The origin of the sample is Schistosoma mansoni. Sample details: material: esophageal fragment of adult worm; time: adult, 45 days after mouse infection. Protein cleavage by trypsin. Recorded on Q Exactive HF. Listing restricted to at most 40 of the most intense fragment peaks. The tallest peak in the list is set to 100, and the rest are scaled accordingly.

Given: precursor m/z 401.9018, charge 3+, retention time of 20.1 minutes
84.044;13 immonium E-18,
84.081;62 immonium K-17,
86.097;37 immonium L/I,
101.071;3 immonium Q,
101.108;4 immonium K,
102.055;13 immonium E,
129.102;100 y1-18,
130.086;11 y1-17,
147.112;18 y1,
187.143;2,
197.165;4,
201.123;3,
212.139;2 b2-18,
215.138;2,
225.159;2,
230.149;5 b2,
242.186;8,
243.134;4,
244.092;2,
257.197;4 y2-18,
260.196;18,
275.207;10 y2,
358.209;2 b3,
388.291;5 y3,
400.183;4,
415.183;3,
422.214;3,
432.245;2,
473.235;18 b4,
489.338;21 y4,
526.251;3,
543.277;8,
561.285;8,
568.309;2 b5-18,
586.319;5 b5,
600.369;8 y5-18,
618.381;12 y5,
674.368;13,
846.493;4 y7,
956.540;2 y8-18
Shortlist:
1. TKQDLETLKK (prob. 0.99)
Mods: none
Elemental formula: C52H94N14O18
Calculated mass: 1202.6871 Da
Error: -2.9 ppm
Matched intensity: 80%
Backbone bonds with an ion: 8 of 9
Observed mass: 1202.684 Da
Residues the ladder does not order: T1-K2
Likely interfering peptide: KLEGDLK (2+), giving b2 242.186, y2 260.196, y4 432.245, b5 543.277, y5 561.285, y6 674.368